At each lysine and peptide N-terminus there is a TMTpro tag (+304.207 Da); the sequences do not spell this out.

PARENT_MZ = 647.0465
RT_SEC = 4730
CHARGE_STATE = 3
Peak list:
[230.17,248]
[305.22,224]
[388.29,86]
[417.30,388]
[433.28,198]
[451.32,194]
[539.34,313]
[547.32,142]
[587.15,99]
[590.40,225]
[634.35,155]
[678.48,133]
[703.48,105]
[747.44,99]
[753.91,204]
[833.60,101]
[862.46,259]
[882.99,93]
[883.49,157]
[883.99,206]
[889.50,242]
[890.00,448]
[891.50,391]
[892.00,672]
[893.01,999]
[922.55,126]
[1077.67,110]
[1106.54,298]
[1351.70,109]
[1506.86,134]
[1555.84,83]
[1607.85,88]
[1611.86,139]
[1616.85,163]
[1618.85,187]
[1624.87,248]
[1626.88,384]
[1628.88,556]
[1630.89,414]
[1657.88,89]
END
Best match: QNSLDEDLIRK [very strong]
Modifications: only the fixed ones
Calculated monoisotopic mass: 1938.1031 Da
Precursor error: +7.5 ppm
Share of listed intensity explained: 31%
Cleavages seen: 7 of 10
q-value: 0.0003
Protein: Ubiquitin-like modifier-activating enzyme 1 (Uba1, Q02053)
Protein's organism: Mus musculus
Measured neutral mass: 1938.118 Da
Matched peaks: y1 = 451.32 | y4 = 833.60 | y4++ = 417.30 | y6 = 1077.67 | y6++ = 539.34 | y10 = 1506.86 | b1 = 433.28 | b2 = 547.32 | b3 = 634.35 | b4 = 747.44 | b5 = 862.46 | b7 = 1106.54 | y2-NH3 = 590.40 | y3-NH3 = 703.48 | intact tag = 305.22

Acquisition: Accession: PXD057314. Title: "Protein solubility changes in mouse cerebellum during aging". This sample is of Mus musculus origin. Enzyme: trypsin. For these measurements the instrument was Orbitrap Exploris 480 and fragmentation was done by HCD.